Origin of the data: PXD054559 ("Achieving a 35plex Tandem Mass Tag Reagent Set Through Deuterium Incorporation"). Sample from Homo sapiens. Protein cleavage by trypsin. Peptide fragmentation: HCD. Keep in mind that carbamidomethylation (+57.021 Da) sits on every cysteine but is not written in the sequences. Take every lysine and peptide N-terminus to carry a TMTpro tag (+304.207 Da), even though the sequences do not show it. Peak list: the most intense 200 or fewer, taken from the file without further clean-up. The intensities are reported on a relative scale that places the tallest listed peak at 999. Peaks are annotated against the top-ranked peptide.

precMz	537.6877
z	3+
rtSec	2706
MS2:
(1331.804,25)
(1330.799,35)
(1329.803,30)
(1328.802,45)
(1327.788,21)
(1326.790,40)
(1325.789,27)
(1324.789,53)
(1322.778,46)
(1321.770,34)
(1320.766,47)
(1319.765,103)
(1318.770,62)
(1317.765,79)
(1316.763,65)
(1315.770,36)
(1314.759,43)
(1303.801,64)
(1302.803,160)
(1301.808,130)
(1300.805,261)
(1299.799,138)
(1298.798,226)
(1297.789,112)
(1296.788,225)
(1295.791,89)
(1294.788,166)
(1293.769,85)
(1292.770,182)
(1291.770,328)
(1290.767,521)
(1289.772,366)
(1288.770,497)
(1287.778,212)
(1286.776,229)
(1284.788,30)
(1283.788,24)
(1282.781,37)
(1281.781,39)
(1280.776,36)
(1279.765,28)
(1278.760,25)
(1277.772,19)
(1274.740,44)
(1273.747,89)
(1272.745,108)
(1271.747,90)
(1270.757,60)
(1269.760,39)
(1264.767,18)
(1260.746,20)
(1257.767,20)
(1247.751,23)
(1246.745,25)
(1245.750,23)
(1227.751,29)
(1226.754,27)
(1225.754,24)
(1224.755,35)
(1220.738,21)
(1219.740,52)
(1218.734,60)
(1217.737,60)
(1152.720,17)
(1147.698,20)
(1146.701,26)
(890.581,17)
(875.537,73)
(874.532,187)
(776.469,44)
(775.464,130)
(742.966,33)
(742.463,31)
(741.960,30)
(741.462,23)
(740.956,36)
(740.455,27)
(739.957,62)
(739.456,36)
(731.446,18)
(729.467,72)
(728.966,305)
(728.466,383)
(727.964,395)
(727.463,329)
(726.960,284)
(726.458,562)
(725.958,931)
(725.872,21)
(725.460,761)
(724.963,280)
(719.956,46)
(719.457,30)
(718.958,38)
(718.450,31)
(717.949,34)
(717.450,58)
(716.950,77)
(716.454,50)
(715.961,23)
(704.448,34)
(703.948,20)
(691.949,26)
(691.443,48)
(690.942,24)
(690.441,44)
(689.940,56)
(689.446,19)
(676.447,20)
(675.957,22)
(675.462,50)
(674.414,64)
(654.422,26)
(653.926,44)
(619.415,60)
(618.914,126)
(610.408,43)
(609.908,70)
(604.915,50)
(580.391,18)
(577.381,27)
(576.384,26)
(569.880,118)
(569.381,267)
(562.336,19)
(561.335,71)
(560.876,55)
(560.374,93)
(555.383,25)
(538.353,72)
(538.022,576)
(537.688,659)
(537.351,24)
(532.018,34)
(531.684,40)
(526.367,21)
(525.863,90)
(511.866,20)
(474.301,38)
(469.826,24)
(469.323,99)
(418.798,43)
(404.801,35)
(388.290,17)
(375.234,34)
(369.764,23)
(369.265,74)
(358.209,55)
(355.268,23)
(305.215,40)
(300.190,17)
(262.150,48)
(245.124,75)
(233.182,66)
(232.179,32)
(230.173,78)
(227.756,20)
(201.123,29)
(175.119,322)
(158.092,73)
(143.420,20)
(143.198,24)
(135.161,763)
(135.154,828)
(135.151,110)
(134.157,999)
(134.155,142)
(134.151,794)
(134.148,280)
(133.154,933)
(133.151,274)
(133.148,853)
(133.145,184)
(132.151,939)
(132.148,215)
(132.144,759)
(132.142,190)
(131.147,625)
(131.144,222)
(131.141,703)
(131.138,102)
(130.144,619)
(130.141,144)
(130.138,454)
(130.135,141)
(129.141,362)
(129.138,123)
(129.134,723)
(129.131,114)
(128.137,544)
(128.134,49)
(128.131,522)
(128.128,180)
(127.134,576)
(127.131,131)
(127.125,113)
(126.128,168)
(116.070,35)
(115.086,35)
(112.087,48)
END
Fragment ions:
112.087 Imm-R-NH3
126.128 reporter ion
127.125 reporter ion
127.131 reporter ion
127.134 reporter ion
128.128 reporter ion
128.131 reporter ion
128.134 reporter ion
128.137 reporter ion
129.131 reporter ion
129.134 reporter ion
129.138 reporter ion
129.141 reporter ion
130.135 reporter ion
130.138 reporter ion
130.141 reporter ion
130.144 reporter ion
131.138 reporter ion
131.141 reporter ion
131.144 reporter ion
131.147 reporter ion
132.142 reporter ion
132.144 reporter ion
132.148 reporter ion
132.151 reporter ion
133.145 reporter ion
133.148 reporter ion
133.151 reporter ion
133.154 reporter ion
134.148 reporter ion
134.151 reporter ion
134.155 reporter ion
134.157 reporter ion
135.151 reporter ion
135.154 reporter ion
135.161 reporter ion
158.092 y1-NH3
175.119 y1
245.124 y2-NH3
262.150 y2
300.190 internal LSV
305.215 intact tag
358.209 y3-NH3
369.265 b1++
369.764 b1++ isotope
375.234 y3
418.798 b2++
469.323 b3++
469.826 b3++ isotope
474.301 y4
525.863 b4++
526.367 b4++ isotope
531.684 precursor-H2O+++
532.018 precursor-H2O+++ isotope
537.688 precursor+++
538.022 precursor+++ isotope
538.353 precursor+++ 2nd isotope
560.374 b5-H2O++
560.876 b5-H2O++ isotope
561.335 y5
562.336 y5 isotope
569.381 b5++
569.880 b5++ isotope
609.908 b6-H2O++
610.408 b6-H2O++ isotope
618.914 b6++
619.415 b6++ isotope
674.414 y6
675.462 b7++
675.957 b7++ isotope
718.958 b8++
719.457 b8++ isotope
719.956 b8++ 2nd isotope
775.464 y7
776.469 y7 isotope
874.532 y8
875.537 y8 isotope
First choice: KVTLSVLSR (99%)
PTMs: only the fixed ones; Chemical formula: C60[13C]14H133N15[15N]4O19; Calculated mass: 1610.0376 Da; Share of listed intensity explained: 62%; Bonds covered: 8 of 8; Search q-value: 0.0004